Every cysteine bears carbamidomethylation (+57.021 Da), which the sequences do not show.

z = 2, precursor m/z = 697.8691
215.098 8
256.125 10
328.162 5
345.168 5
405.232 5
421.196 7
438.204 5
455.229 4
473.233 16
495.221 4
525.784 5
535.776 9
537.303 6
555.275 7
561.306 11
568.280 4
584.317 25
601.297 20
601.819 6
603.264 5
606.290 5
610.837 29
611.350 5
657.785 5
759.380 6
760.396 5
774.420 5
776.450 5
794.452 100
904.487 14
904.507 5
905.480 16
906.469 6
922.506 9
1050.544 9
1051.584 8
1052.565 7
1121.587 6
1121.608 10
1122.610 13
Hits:
1) SSVAQQPLHTAQK (secure, 99%)
Modified residues: none
Formula: C59H99N19O20
Calculated mass: 1393.7314 Da
Mass error: -5.5 ppm
Bonds covered: 6 of 12
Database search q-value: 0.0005
Neutral mass: 1393.724 Da
Termini: one end was not made by the enzyme
Residues the ladder does not order: P7-L8, H9-K13
Fragment matches:
215.098 8 unknown
256.125 10 b3-H2O
328.162 5 internal AQQ
345.168 5 unknown
405.232 5 unknown
421.196 7 unknown
438.204 5 unknown
455.229 4 b5-H2O
473.233 16 b5
495.221 4 unknown
525.784 5 y9^2+
535.776 9 unknown
537.303 6 unknown
555.275 7 unknown
561.306 11 y10^2+
568.280 4 unknown
584.317 25 y5
601.297 20 b6
601.819 6 unknown
603.264 5 unknown
606.290 5 unknown
610.837 29 y11^2+
611.350 5 unknown
657.785 5 unknown
759.380 6 unknown
760.396 5 unknown
774.420 5 unknown
776.450 5 y7-H2O
794.452 100 y7
904.487 14 unknown
904.507 5 y8-H2O
905.480 16 y8-NH3
906.469 6 unknown
922.506 9 y8
1050.544 9 unknown
1051.584 8 unknown
1052.565 7 unknown
1121.587 6 unknown
1121.608 10 y10
1122.610 13 y10 iso1

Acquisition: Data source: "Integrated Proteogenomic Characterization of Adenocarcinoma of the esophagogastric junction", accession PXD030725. The sample analysed here came from Homo sapiens. The sample: material: esophagogastric junction tissue. Digestion: trypsin. Note that the instrument was autoflex.